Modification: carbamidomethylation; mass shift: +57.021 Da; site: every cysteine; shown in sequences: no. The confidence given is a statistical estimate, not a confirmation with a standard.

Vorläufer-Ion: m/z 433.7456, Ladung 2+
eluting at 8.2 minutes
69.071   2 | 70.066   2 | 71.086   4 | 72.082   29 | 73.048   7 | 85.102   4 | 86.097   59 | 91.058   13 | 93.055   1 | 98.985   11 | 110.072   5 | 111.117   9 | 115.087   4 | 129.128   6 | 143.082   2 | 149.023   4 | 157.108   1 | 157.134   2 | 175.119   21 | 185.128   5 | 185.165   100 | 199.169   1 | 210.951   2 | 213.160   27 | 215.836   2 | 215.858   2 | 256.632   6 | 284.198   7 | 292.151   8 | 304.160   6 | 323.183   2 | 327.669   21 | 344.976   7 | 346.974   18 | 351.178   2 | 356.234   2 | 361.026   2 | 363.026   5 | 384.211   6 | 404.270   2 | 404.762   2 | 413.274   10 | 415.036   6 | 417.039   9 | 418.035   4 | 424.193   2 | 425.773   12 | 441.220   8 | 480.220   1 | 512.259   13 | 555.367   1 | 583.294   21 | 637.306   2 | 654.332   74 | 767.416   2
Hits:
1. VIAAAHER 99%
Mods: none
Theoretical neutral mass: 865.4770 Da
Precursor mass error: -0.4 ppm
Protein: non-specific serine/threonine protein kinase (FRAAL6867, Q0RAQ0)
Location: 174-181
Taxon: Frankia alni
Observed mass: 865.477 Da
Ions assigned:
72.082: imm(V)
86.097: imm(L/I)
110.072: imm(H)
115.087: int(AA-28)
143.082: int(AA)
157.108: y(1)-18
157.134: int(IA-28)
175.119: y(1)
185.128: int(IA)
185.165: a(2)
213.160: b(2)
256.632: y(4)^2+
284.198: b(3)
292.151: y(5)^2+
304.160: y(2)
327.669: y(6)^2+
351.178: int(AAAH)
384.211: y(7)^2+
424.193: y(3)-17
441.220: y(3)
512.259: y(4)
583.294: y(5)
637.306: y(6)-17
654.332: y(6)
767.416: y(7)

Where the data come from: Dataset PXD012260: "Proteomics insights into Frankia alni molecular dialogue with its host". Sample source (organism): Frankia alni ACN14a. The sample: strain: ACN14a. Proteins were cut into peptides with trypsin. Instrument used: Q Exactive.